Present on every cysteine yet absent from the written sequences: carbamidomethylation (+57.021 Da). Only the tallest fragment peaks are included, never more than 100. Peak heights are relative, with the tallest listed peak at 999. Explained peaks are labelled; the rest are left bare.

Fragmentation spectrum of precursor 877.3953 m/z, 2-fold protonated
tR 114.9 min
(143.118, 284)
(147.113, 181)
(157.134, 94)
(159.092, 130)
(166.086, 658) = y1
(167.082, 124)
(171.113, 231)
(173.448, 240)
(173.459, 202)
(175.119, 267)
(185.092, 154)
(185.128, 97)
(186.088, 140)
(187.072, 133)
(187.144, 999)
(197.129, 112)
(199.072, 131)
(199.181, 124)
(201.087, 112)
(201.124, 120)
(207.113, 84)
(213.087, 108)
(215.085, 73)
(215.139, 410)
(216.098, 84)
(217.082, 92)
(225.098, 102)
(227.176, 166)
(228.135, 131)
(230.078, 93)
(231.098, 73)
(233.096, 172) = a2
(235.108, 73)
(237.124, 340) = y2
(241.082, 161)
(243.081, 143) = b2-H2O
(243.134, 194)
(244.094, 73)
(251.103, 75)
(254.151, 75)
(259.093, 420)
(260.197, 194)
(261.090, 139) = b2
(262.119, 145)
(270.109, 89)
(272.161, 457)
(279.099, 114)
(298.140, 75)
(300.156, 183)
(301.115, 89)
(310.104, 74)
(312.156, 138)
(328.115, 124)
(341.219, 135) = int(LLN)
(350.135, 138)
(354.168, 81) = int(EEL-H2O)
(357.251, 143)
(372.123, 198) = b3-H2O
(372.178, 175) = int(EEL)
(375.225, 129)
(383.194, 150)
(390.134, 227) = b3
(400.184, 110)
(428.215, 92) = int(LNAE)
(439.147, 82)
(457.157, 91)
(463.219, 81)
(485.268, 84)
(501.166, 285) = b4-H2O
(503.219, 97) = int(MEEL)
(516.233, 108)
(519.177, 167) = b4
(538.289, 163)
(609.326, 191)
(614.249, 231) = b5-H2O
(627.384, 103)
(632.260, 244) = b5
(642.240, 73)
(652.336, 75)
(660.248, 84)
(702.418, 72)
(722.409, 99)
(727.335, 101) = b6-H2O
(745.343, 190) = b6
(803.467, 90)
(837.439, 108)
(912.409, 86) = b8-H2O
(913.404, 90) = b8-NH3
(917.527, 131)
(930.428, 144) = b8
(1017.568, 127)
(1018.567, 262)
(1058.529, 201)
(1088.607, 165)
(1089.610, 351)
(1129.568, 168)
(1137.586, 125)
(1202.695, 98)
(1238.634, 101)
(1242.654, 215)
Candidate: EMEELLNAEEDTIAF
Est. probability: 0.99
Modifications: none; Molecular formula: C75H116N16O30S; Calculated mass: 1752.7764 Da; Intensity explained: 25%; Protein's organism: Fusobacterium nucleatum; Observed mass: 1752.776 Da; Residues whose order the peaks leave open: E1-M2, N7-A8, E9-I13

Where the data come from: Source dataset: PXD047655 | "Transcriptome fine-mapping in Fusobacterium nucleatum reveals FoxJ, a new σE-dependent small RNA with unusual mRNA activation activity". Sample source (organism): Fusobacterium nucleatum subsp. nucleatum ATCC 23726. Conditions of this sample: strain: ATCC 23726; material: cells; genome: NZ_CP028109.1. Proteins were subjected to digestion with trypsin. Fragment spectra were generated by HCD and measured on Orbitrap Fusion.